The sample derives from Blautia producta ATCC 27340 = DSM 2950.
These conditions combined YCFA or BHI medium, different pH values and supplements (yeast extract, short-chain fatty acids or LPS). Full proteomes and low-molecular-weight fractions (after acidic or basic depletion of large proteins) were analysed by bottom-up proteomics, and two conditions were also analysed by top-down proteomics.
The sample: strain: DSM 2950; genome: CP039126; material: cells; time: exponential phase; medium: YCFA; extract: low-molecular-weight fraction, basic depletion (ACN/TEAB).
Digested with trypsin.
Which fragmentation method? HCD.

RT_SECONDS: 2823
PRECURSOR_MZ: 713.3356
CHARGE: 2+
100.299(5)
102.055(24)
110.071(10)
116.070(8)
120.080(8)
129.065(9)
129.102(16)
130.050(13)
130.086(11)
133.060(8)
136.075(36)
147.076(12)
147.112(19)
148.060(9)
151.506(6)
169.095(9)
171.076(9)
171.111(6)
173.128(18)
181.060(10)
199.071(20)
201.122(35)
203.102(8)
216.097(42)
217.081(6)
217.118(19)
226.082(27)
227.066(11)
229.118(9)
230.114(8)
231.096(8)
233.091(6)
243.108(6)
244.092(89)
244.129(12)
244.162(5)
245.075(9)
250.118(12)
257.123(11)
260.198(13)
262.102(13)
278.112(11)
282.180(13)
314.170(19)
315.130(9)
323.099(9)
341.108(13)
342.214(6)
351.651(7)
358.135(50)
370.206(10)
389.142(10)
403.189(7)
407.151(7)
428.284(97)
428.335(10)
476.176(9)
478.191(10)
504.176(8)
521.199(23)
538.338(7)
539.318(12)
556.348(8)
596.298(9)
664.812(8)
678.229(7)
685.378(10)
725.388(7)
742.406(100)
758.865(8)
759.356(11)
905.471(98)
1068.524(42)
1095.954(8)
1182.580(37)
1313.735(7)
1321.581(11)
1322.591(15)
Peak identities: 147.112 y(1); 260.198 y(2); 428.284 y(4); 556.348 y(5); 685.378 y(6); 742.406 y(7); 905.471 y(8); 1068.524 y(9); 1182.580 y(10); 244.092 b(2); 358.135 b(3); 521.199 b(4); 129.102 y(1)-H2O; 130.086 y(1)-NH3; 539.318 y(5)-NH3; 725.388 y(7)-NH3; 226.082 b(2)-H2O; 227.066 b(2)-NH3; 341.108 b(3)-NH3; 504.176 b(4)-NH3; 216.097 a(2); 169.095 PA internal; 250.118 NY-CO internal; 278.112 NY internal; 282.180 PAI internal; 315.130 GEQ internal; 478.191 YGEQ internal; 102.055 E immonium; 136.075 Y immonium
Top hit: NENYYGEQPAIK
Certainty: 99%
Alternative assignments: n/a
Chemical formula: C63H92N16O22
Monoisotopic mass: 1424.6572 Da
Precursor error: -0.4 ppm
Matched intensity: 64%
Bond coverage: 9 of 11
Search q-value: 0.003
Observed mass: 1424.657 Da
Peptide ends: one end was not made by the enzyme
Residues whose order the peaks leave open: N1-E2, P9-A10